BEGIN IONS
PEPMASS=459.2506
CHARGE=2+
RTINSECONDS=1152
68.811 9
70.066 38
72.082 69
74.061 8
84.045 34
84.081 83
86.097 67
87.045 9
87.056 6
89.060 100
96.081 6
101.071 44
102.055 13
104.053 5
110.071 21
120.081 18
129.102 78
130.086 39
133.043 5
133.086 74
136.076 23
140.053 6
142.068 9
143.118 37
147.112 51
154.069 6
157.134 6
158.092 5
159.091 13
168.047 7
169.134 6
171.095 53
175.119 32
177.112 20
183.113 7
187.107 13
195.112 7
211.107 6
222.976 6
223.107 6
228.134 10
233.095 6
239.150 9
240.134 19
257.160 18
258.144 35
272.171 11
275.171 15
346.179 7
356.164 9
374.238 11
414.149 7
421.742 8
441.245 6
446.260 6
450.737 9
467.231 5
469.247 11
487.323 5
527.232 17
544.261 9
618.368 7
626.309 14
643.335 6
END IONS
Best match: DSDIIVQK
Chance of being right: 85%
Calculated mass: 916.4866 Da | Share of listed intensity explained: 43% | Taxon: Homo sapiens
Ion assignments:
* 84.081 = K-NH3 immonium
* 129.102 = y1-H2O
* 72.082 = V immonium
* 86.097 = L/I immonium
* 147.112 = y1
* 101.071 = Q immonium
* 130.086 = y1-NH3
* 258.144 = y2-NH3
* 84.045 = Q-NH3 immonium
* 257.160 = y2-H2O
* 275.171 = y2
* 374.238 = y3
* 450.737 = prec-NH3(2+)
* 544.261 = b5
* 487.323 = y4

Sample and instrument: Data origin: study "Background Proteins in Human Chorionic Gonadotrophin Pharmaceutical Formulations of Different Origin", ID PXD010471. Organism of origin: Homo sapiens. The study surveys proteins other than human chorionic gonadotrophin in commercial hCG pharmaceutical formulations. Several batches of urine-derived products and one recombinant product were digested and analysed by shotgun proteomics to identify contaminating urinary proteins. Proteins were subjected to digestion with trypsin. Peptides were fragmented with HCD and the spectra were recorded on Q Exactive.